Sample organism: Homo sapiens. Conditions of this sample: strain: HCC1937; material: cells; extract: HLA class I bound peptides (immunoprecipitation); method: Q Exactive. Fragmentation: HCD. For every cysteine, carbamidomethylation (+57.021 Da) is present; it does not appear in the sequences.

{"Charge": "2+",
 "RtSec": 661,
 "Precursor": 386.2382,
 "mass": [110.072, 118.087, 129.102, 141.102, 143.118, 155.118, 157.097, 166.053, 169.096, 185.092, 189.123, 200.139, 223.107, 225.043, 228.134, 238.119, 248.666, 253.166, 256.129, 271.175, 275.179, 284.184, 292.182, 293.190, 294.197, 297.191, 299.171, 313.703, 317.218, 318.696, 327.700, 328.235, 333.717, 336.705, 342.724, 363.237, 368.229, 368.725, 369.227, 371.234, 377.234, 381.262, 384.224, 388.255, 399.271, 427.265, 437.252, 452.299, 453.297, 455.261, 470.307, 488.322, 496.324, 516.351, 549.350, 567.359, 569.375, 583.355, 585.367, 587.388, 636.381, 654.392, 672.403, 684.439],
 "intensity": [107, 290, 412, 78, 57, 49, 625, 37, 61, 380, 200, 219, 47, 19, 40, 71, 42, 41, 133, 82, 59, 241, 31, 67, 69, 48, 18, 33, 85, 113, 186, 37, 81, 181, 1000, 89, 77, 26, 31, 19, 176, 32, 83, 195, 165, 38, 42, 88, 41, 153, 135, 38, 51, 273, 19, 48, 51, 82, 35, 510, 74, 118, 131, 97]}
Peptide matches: {"SPAKAKAV": "90%"}
Modified residues: none
Formula: C34H62N10O10
Backbone bonds with an ion: 7 of 7
Neutral mass: 770.462 Da
Order not fixed by the main ion series: none
Explained peaks:
y1: 118.087
int PA-CO: 141.102
a2: 157.097
int PA: 169.096
b2: 185.092
y2: 189.123
int AK: 200.139
b5^2: 228.134
b3-H2O: 238.119
b3: 256.129
int AKA: 271.175
b6^2: 292.182
y6^2: 294.197
int PAK: 297.191
y3: 317.218
b7-H2O^2: 318.696
b7^2: 327.700
int KAK: 328.235
y7^2: 342.724
int PAKA: 368.229
precursor-H2O^2: 377.234
b4: 384.224
y4: 388.255
int AKAK: 399.271
a5: 427.265
b5-H2O: 437.252
b5: 455.261
int PAKAK: 496.324
y5: 516.351
int PAKAKA: 567.359
b6: 583.355
y6: 587.388
b7-H2O: 636.381
b7: 654.392
y7: 684.439